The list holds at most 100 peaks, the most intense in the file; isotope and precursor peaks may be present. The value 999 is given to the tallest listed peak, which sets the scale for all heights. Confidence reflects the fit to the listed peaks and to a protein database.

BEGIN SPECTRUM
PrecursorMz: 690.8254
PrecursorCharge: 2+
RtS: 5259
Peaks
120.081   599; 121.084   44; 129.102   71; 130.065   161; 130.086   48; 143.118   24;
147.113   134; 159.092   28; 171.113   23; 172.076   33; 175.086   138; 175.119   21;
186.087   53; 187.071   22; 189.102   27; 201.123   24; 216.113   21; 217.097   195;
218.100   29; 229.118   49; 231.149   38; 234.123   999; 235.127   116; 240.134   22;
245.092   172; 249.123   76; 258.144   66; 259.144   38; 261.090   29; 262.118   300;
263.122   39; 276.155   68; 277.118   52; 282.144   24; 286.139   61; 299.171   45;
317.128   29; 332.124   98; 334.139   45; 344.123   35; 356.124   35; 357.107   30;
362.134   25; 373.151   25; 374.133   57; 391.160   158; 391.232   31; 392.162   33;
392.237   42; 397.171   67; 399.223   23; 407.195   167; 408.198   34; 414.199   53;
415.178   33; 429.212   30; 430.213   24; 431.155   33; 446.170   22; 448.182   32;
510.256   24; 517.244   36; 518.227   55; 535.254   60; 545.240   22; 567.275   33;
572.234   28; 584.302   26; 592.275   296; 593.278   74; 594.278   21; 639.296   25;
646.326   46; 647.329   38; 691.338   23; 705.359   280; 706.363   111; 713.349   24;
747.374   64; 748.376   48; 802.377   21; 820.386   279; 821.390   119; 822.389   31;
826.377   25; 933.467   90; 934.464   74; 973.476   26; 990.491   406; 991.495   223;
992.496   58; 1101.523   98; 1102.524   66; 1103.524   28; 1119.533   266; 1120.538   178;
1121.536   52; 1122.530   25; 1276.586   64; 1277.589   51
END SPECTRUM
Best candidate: NFEGLDLGQMEK
Confidence: 0.99
Mods: none | Chemical formula: C59H93N15O21S | Error: -2.1 ppm | Cleavages seen: 10 of 11 | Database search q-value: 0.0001 | Observed mass: 1379.636 Da | Residues the ladder does not order: N1-F2
Labelled peaks: imm. F at 120.081, imm. F M+1 at 121.084, y1-H2O at 129.102, y1-NH3 at 130.086, int(GL-CO) at 143.118, y1 at 147.113, int(GL) at 171.113, int(GQ) at 186.087, int(EG) at 187.071, int(LD-CO) at 201.123, int(LD) at 229.118, a2 at 234.123, a2 M+1 at 235.127, b2-NH3 at 245.092, int(FE-CO) at 249.123, y2-H2O at 258.144, int(ME) at 261.090, b2 at 262.118, b2 M+1 at 263.122, y2 at 276.155, int(FE) at 277.118, int(GLD) at 286.139, int(LGQ) at 299.171, int(GQM) at 317.128, int(FEG) at 334.139, b3-H2O at 373.151, b3-NH3 at 374.133, b3 at 391.160, b3 M+1 at 392.162, int(GLDL) at 399.223, y3 at 407.195, y3 M+1 at 408.198, int(DLGQ) at 414.199, int(LGQM) at 430.213, b4-NH3 at 431.155, int(GQME) at 446.170, b4 at 448.182, y4-H2O at 517.244, y4-NH3 at 518.227, y4 at 535.254, y5 at 592.275, y5 M+1 at 593.278, y5 M+2 at 594.278, y6 at 705.359, y6 M+1 at 706.363, y7-H2O at 802.377, y7 at 820.386, y7 M+1 at 821.390, y7 M+2 at 822.389, y8 at 933.467, y8 M+1 at 934.464, y9 at 990.491, y9 M+1 at 991.495, y9 M+2 at 992.496, y10-H2O at 1101.523, y10-H2O M+1 at 1102.524, y10-H2O M+2 at 1103.524, y10 at 1119.533, y10 M+1 at 1120.538, y10 M+2 at 1121.536, y10 M+3 at 1122.530

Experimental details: The biological source of the sample is Marchantia polymorpha. Proteins were digested with trypsin. The measurements used Orbitrap Exploris 480 as the mass spectrometer and HCD for fragmentation.